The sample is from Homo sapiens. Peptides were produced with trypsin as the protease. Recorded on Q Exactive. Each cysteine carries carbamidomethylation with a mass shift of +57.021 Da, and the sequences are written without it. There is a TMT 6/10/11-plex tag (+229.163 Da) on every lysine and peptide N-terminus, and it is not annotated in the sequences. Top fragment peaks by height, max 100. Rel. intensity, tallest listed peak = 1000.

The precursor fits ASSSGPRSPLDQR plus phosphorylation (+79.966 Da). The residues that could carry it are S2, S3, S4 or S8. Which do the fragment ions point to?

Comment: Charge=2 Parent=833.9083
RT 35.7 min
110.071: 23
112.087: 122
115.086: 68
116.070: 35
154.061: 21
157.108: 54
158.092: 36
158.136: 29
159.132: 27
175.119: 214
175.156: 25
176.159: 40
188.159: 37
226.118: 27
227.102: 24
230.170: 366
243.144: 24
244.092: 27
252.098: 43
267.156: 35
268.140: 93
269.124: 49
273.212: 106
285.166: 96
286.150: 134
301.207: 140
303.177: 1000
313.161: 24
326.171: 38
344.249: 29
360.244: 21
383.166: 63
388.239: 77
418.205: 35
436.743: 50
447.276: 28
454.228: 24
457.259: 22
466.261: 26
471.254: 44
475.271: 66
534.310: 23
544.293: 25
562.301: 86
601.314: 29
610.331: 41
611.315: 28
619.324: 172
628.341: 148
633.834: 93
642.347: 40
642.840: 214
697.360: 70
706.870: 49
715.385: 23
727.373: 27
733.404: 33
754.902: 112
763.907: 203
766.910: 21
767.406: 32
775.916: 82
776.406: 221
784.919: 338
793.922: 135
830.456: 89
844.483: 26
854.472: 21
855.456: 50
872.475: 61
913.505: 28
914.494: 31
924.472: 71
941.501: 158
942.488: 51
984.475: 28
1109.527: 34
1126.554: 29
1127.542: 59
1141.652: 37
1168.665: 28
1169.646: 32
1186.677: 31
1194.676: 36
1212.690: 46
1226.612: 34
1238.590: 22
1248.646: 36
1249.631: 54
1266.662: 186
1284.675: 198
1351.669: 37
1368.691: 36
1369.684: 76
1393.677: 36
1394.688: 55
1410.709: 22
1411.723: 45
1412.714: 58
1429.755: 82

Answer: S8 (ASSSGPRS[Phospho]PLDQR). What is seen for b4 at 562.301, b5 at 619.324 and b7 at 872.475 fits S8 and does not fit S4. On the basis of b3 at 475.271, b4 at 562.301 and b5 at 619.324, the site that fits is S8, not S3. The evidence from b2 at 388.239, b4 at 562.301 and b5 at 619.324 fits S8 and not S2.

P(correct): 0.99
Peaks accounted for:
  112.087 imm. R-NH3
  157.108 y1-H2O
  158.092 y1-NH3
  175.119 y1
  230.170 cleaved tag
  244.092 int. DQ
  273.212 a1
  285.166 y2-H2O
  286.150 y2-NH3
  301.207 b1
  303.177 y2
  326.171 int. PLD
  360.244 a2
  388.239 b2
  418.205 y3
  436.743 b7++
  447.276 a3
  454.228 int. PLDQ
  457.259 b3-H2O
  471.254 b8-H3PO4++
  475.271 b3
  534.310 a4
  544.293 b4-H2O
  562.301 b4
  601.314 b5-H2O
  610.331 y5-H2O
  611.315 y5-NH3
  619.324 b5
  628.341 y5
  633.834 b11-H3PO4++
  697.360 y6-H3PO4
  784.919 prec-H3PO4++
  844.483 a7
  854.472 b7-H2O
  855.456 b7-NH3
  872.475 b7
  941.501 b8-H3PO4
  1266.662 b11-H3PO4